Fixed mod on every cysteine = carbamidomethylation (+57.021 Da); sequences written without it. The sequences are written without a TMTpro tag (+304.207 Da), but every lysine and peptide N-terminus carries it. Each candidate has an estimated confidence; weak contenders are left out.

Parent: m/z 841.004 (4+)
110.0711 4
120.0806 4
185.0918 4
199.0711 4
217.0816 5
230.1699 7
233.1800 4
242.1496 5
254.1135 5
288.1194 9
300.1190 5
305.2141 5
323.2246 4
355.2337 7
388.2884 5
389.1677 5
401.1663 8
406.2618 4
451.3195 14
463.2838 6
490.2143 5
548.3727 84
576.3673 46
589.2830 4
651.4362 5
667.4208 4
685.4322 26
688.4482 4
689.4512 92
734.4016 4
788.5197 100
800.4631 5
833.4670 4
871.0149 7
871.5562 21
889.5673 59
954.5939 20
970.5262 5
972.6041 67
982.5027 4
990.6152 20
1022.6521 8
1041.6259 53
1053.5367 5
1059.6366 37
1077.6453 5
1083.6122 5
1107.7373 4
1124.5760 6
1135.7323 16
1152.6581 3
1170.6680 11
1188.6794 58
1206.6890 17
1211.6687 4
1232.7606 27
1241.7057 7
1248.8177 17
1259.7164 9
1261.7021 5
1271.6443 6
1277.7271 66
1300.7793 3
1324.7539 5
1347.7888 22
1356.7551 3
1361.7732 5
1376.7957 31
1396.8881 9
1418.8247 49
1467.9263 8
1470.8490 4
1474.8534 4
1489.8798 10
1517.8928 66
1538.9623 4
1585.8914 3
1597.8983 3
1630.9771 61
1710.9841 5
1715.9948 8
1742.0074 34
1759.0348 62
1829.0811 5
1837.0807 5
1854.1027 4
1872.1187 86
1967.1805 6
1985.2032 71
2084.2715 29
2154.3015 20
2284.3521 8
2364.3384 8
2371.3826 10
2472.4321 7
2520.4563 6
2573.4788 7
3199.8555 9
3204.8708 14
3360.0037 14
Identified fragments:
y1 +K 451.3195
y2 +P 548.3727
y3 +H 685.4322
y4 +D 800.4631
y5 +K 1232.7606
y6 +D 1347.7888
y7 +A 1418.8247
y8 +V 1517.8928
y9 +L 1630.9771
y10 +Q 1759.0348
y11 +L 1872.1187
y12 +L 1985.2032
y13 +V 2084.2715
y15 +EA 2284.3521
y16 +S 2371.3826
y17 +T 2472.4321
y18 +T 2573.4788
b1 +T 406.2618
b2 +G 463.2838
b3 +I 576.3673
b4 +I 689.4512
b5 +V 788.5197
b6 +T 889.5673
b7 +T 990.6152
b8 +S 1077.6453
b9 +E 1206.6890
b10 +A 1277.7271
b11 +V 1376.7957
b12 +L 1489.8798
y3-H2O 667.4208
y10-NH3 1742.0074
y10-H2O^2 871.0149
y11-H2O 1854.1027
y12-H2O 1967.1805
b6-H2O 871.5562
b7-H2O 972.6041
b8-H2O 1059.6366
b9-H2O 1188.6794
b10-H2O 1259.7164
int. SE-H2O 199.0711
int. SE 217.0816
int. LQ 242.1496
int. SEA 288.1194
int. LLQ 355.2337
int. TSEA 389.1677
int. ADKD 734.4016
imm H 110.0711
intact tag 305.2141
Candidate: TGIIVTTSEAVLLQLVADKDHPK (99%)
Formula: C133[13C]21H261N31[15N]6O44; Theoretical neutral mass: 3359.9850 Da; Intensity explained: 78%; Bond coverage: 22 of 22; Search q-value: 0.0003; Observed mass: 3359.987 Da; Order not shown by the fragments: none

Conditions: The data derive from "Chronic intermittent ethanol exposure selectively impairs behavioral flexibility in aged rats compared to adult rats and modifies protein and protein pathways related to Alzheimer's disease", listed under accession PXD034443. The sample material stems from Rattus norvegicus. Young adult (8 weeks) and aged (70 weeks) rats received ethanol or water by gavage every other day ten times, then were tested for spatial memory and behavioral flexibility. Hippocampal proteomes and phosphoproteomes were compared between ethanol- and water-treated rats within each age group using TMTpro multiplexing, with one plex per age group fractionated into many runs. Conditions of this sample: material: hippocampus; time: young adult (8 weeks old at start); tmt mix: ethanol gavage and water gavage rats; fraction: 15. Enzymatic digestion was performed using trypsin. The experiment used Q Exactive HF as its mass spectrometer.